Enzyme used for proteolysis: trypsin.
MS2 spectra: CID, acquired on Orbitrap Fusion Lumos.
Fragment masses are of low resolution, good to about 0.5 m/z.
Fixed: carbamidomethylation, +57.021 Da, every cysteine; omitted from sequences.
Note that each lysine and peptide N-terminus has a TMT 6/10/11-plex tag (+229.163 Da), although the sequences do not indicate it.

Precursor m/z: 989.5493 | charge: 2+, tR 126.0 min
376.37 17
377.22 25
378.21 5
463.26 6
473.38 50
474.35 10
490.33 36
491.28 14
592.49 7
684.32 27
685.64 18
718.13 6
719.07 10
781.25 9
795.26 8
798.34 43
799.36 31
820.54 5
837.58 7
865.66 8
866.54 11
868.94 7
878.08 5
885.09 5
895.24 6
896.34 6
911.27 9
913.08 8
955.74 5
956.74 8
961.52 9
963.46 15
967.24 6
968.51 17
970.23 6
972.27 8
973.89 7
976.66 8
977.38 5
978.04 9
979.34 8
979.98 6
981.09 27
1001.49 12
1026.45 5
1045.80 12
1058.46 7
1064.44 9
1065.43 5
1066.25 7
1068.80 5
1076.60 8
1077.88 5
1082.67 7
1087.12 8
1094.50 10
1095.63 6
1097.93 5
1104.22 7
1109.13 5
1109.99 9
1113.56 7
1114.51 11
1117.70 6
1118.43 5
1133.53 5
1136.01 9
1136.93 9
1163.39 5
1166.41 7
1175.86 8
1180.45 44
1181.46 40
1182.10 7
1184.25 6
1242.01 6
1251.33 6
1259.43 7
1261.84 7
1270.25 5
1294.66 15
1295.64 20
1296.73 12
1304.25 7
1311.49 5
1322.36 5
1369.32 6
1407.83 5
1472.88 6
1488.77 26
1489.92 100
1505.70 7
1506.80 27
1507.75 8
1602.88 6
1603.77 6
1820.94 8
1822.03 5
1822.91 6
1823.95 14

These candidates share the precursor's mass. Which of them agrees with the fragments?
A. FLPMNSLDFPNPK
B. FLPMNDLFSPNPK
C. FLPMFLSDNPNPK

C, that is, FLPMFLSDNPNPK. Totals of matched b and y ions: 10 for A, 10 for B and 16 for C.

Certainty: firm
Explained peaks: y1 at 376.37, b1 at 377.22, b1 iso1 at 378.21, y2 at 473.38, y2 iso1 at 474.35, b2 at 490.33, b2 iso1 at 491.28, y4 at 684.32, y5 at 798.34, a5 at 837.58, b5 at 865.66, y8 at 1113.56, b8 at 1180.45, b8 iso1 at 1181.46, b9 at 1294.66, y11 at 1488.77, b11 at 1505.70, b12 at 1602.88, b12 iso1 at 1603.77